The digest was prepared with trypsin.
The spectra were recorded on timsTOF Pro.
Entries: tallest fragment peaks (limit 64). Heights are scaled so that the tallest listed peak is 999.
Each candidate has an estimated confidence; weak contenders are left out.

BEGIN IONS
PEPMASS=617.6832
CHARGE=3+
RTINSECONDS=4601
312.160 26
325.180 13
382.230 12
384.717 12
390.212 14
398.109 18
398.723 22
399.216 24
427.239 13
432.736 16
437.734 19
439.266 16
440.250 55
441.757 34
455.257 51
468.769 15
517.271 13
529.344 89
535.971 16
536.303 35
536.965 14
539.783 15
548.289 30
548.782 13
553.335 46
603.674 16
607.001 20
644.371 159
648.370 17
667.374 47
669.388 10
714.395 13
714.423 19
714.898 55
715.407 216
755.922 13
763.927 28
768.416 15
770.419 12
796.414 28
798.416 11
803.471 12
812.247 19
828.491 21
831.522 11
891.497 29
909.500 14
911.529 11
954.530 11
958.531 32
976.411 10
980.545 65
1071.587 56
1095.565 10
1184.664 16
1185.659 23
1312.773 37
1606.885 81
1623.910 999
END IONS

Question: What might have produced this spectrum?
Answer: NIPVDKLNEIAN(deam)GLLAR (0.95) or NIPVDKLENIAN(deam)GLLAR (0.05)
The peaks leave doubt about the order of one residue pair.

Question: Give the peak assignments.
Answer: 440.250: internal PVDK; 529.344: y5; 553.335: internal PVDKL; 644.371: y6; 648.370: y12-NH3^2; 667.374: b6; 714.395: y13^2; 715.407: y7; 763.927: y14^2; 828.491: y8; 1071.587: y10; 1184.664: y11; 1185.659: y11 13C; 1312.773: y12; 1606.885: y15-NH3; 1623.910: y15